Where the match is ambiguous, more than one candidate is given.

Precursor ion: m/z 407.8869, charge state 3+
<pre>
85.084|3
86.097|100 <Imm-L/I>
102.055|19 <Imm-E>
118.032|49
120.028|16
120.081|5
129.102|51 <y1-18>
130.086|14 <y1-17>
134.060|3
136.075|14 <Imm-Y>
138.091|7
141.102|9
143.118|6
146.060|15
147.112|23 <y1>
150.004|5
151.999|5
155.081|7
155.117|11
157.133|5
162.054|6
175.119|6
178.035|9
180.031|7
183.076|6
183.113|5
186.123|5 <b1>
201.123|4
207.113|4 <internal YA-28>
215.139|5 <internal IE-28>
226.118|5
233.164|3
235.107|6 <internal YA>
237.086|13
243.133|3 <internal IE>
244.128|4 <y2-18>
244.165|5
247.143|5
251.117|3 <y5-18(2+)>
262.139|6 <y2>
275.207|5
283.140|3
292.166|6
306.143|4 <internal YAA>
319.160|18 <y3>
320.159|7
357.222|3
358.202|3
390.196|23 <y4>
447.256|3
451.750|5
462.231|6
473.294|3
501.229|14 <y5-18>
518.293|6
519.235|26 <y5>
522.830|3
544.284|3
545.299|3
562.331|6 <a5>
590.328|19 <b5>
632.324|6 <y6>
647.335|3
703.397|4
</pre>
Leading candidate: [Carbamidomethyl]-KVYAAIEAGDK
Confidence: toss-up, 60%
Lower-ranked matches: K[Carbamidomethyl]VYAAIEAGDK, long shot, 20%
The fragments leave the site open.
Precursor neutral mass: 1220.639 Da

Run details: Sample details: method: data-dependent acquisition. Cleavage enzyme: trypsin. Fragment ions were generated by HCD.